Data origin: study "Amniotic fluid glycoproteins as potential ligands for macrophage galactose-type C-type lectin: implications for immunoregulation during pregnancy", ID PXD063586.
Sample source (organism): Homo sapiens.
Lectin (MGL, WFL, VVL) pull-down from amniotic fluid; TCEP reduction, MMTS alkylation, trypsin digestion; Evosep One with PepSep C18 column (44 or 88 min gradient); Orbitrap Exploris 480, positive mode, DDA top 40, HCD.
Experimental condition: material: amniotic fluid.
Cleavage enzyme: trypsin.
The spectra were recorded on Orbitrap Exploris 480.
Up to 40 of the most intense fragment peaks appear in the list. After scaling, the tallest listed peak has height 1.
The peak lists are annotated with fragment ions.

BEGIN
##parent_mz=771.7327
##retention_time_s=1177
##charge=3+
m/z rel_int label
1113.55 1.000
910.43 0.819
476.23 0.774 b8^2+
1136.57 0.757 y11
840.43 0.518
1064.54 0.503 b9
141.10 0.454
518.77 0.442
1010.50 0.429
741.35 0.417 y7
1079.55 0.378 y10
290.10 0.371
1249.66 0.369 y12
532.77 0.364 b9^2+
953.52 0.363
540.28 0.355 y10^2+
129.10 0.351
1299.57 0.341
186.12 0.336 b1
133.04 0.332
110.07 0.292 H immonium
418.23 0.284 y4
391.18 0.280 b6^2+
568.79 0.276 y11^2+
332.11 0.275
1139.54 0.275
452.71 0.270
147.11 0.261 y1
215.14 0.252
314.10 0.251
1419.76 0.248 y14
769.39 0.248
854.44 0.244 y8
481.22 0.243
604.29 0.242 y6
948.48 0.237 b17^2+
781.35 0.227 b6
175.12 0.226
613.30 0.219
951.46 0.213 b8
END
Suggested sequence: [Carbamidomethyl]-KAEEEHLGILGPQLHADVGDK
Reliability: 35%
Next best: K[Carbamidomethyl]AEEEHLGILGPQLHADVGDK (prob. 25%); KAEEEH[Carbamidomethyl]LGILGPQLHADVGDK (prob. 15%)
Positional isomers that this scan does not fully resolve.